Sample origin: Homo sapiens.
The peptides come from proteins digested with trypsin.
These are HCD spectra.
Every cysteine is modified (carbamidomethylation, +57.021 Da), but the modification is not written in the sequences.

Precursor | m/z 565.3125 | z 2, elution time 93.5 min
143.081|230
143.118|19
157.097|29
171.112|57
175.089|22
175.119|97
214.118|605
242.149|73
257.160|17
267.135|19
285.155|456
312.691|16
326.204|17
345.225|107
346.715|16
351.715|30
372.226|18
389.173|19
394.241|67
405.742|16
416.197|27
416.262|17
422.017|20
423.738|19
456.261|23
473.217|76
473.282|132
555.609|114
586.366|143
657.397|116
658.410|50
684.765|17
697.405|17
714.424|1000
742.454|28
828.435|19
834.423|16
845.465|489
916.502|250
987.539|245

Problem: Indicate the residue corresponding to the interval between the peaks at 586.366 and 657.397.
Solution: The spacing of 71.031 matches alanine (A), whose residue mass is 71.037.

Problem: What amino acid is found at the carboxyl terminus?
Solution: R (arginine).

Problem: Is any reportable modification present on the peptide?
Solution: Yes. Reportable: carbamylation on the N-terminus.

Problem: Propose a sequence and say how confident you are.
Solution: {"[+43.0058]-VAAMGALQGLR": 0.99}

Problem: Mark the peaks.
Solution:
b1: 143.08
int GL-CO: 143.12
int GL: 171.11
y1: 175.12
b2: 214.12
int LQ: 242.15
a3: 257.16
b3: 285.16
y3: 345.23
b4: 416.20
b5: 473.22
y4: 473.28
y5: 586.37
y6: 657.40
y7: 714.42
y8-NH3: 828.44
y8: 845.47
y9: 916.50
y10: 987.54